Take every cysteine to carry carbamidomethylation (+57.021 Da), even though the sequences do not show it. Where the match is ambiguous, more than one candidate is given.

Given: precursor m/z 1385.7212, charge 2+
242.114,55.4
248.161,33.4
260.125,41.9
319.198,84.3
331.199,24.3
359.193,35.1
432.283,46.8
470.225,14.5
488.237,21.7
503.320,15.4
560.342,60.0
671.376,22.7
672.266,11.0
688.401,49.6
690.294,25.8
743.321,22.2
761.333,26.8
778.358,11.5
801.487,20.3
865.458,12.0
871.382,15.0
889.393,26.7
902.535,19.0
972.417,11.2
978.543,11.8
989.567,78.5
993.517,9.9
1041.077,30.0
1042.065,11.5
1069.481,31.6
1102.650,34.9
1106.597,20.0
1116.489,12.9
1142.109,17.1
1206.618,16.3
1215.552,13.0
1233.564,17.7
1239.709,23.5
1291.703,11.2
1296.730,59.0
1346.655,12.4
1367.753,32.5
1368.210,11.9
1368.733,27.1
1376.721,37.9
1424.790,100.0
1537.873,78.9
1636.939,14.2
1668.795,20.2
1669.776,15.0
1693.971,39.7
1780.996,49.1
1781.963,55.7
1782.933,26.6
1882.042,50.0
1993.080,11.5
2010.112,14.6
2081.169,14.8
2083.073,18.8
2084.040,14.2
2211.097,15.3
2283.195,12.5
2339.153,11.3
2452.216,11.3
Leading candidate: TSAVESDAQTSGVLGAGHISTIQGAIATK
Estimated probability: 0.99
Also possible: n/a
Elemental formula: C116H196N34O44
Theoretical neutral mass: 2769.4145 Da
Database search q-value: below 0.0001
Source protein: Putative cuticle protein (BmorCPH3, C0H6F9)
Taxon: Bombyx mori
Observed mass: 2769.428 Da
Interpreted peaks:
242.114,55.4 <b3-H2O+>
248.161,33.4 <y2+>
260.125,41.9 <b3+>
319.198,84.3 <y3+>
331.199,24.3 <a4+>
359.193,35.1 <b4+>
432.283,46.8 <y4+>
470.225,14.5 <b5-H2O+>
488.237,21.7 <b5+>
503.320,15.4 <y5+>
560.342,60.0 <y6+>
671.376,22.7 <y7-NH3+>
672.266,11.0 <unassigned>
688.401,49.6 <y7+>
690.294,25.8 <b7+>
743.321,22.2 <b8-H2O+>
761.333,26.8 <b8+>
778.358,11.5 <unassigned>
801.487,20.3 <y8+>
865.458,12.0 <unassigned>
871.382,15.0 <b9-H2O+>
889.393,26.7 <b9+>
902.535,19.0 <y9+>
972.417,11.2 <unassigned>
978.543,11.8 <unassigned>
989.567,78.5 <y10+>
993.517,9.9 <unassigned>
1041.077,30.0 <y22++>
1042.065,11.5 <unassigned>
1069.481,31.6 <unassigned>
1102.650,34.9 <y11+>
1106.597,20.0 <unassigned>
1116.489,12.9 <b12-H2O+>
1142.109,17.1 <y24++>
1206.618,16.3 <y25++>
1215.552,13.0 <b13-H2O+>
1233.564,17.7 <b13+>
1239.709,23.5 <y12+>
1291.703,11.2 <unassigned>
1296.730,59.0 <y13+>
1346.655,12.4 <b14+>
1367.753,32.5 <unassigned>
1368.210,11.9 <unassigned>
1368.733,27.1 <unassigned>
1376.721,37.9 <parent-H2O++>
1424.790,100.0 <y15+>
1537.873,78.9 <y16+>
1636.939,14.2 <y17+>
1668.795,20.2 <b18+>
1669.776,15.0 <unassigned>
1693.971,39.7 <y18+>
1780.996,49.1 <y19+>
1781.963,55.7 <unassigned>
1782.933,26.6 <unassigned>
1882.042,50.0 <y20+>
1993.080,11.5 <y21-NH3+>
2010.112,14.6 <y21+>
2081.169,14.8 <unassigned>
2083.073,18.8 <unassigned>
2084.040,14.2 <unassigned>
2211.097,15.3 <b23+>
2283.195,12.5 <y24+>
2339.153,11.3 <b25+>
2452.216,11.3 <unassigned>

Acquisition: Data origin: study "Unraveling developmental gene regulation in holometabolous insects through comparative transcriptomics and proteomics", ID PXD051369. Species: Bombyx mori. Sample conditions: material: whole animal; time: pupa, day 3 post-pupation; stage: pupa. Digested with trypsin. MS/MS on Orbitrap Exploris 480, fragmentation by HCD.